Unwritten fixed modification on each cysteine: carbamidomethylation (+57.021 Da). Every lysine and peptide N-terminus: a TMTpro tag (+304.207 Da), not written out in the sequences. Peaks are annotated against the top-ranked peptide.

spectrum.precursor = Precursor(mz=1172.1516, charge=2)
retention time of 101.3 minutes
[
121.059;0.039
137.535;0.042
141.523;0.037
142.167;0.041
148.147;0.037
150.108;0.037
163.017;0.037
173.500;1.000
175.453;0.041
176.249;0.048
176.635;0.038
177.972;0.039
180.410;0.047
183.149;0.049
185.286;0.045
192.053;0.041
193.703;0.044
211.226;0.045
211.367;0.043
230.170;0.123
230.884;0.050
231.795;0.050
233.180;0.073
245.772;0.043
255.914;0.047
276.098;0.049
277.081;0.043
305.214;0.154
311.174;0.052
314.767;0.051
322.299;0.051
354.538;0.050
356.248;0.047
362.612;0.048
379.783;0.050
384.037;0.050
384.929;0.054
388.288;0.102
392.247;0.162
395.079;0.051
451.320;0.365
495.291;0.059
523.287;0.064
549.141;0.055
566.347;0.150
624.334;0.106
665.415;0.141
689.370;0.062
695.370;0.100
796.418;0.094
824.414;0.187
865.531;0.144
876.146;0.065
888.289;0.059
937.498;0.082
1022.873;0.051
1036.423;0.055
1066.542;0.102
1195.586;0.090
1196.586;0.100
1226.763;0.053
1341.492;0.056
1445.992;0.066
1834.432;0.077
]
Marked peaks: 451.320 (y_1 +K), 566.347 (y_2 +D), 665.415 (y_3 +V), 865.531 (y_5 +SL), 392.247 (b_1 +S), 523.287 (b_2 +M), 624.334 (b_3 +T), 695.370 (b_4 +A), 824.414 (b_5 +E), 937.498 (b_6 +L), 1066.542 (b_7 +E), 1195.586 (b_8 +E), 495.291 (a_2), 796.418 (a_5), 305.214 (tag ion), 1196.586 (b_8 M+1)
Likeliest peptide: SMTAELEELGLSLVDK (0.99)
PTMs: only the fixed ones
Elemental formula: C90[13C]14H177N19[15N]4O34S
Source protein: SH3 and multiple ankyrin repeat domains protein 2 (Shank2, Q9QX74)
Position in protein: 373-388
Precursor neutral mass: 2342.289 Da

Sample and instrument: Sample species: Rattus norvegicus. Proteins were proteolysed with trypsin. Peptides were fragmented with HCD and the spectra were recorded on Orbitrap Fusion.